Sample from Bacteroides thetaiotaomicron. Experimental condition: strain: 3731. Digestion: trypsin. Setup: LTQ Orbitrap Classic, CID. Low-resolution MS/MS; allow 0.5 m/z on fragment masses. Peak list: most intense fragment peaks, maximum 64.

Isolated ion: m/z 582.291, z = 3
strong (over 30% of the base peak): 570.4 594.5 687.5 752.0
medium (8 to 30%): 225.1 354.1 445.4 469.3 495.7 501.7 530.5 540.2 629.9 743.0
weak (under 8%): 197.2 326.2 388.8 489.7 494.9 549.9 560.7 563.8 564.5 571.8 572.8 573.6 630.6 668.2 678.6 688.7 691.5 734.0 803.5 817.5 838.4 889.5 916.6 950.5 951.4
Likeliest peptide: ELEDAQAVIEEQKDK (0.99)
Elemental formula: C73H121N19O30
Intensity explained: 72%
From protein: Protein GrpE (grpE, Q8A8C4)
Residues: 46-60
Taxon: Bacteroides thetaiotaomicron
Measured neutral mass: 1743.851 Da
Annotated peaks: b2-H2O 225.1; b3-H2O or y9^3+ 354.1; y6^2+ 388.8; y7^2+ 445.4; b4-H2O 469.3; y8^2+ 494.9; y13-H2O^3+ 495.7; y13^3+ 501.7; y9^2+ 530.5; b5-H2O 540.2; y10^2+ 594.5; y11^2+ 629.9; y12^2+ 687.5; y13^2+ 752.0; y7 889.5